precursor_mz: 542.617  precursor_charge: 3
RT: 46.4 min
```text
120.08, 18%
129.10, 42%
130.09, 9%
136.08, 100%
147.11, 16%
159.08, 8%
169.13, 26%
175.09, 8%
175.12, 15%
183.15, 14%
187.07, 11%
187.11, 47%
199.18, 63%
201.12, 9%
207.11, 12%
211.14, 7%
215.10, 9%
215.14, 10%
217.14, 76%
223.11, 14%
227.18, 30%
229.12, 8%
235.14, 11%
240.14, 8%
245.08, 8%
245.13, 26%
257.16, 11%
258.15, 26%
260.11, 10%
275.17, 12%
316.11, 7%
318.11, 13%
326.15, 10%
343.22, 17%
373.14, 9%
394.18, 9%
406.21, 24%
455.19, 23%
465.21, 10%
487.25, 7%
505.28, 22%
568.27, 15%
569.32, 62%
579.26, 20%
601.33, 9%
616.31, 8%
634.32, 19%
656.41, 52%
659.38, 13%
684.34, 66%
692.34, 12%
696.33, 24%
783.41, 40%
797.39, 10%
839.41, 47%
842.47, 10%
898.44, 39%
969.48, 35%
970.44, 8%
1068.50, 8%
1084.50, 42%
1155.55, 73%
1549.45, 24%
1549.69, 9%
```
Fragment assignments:
y1: 175.12
a2: 199.18
b2: 227.18
internal MAD: 318.11
internal ADAD: 373.14
y5: 569.32
y6: 684.34
y7: 783.41
y8: 898.44
y9: 969.48
y10: 1084.50
y11: 1155.55
Putative peptide: IIIMADADVDGSHIR
ID confidence: 0.99
Elemental formula: C69H116N20O23S | Calculated monoisotopic mass: 1624.8243 Da | Intensity explained: 33% | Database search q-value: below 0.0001 | Order not fixed by the main ion series: I3-M4, G11-I14
Probably mixed in: TSHEIQKVEEVSYEVMQK (4+, m/z 541.77): y1 147.11, y2 275.17, b3 326.15, y3 406.21, b4 455.19, y4 505.28, b5 568.27, y5 634.32, b6 696.33, y6 797.39

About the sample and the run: Conditions of this sample: organism: Treponema phagedenis; material: cell pellet. Proteins were cut into peptides with trypsin. Instrument: Q Exactive.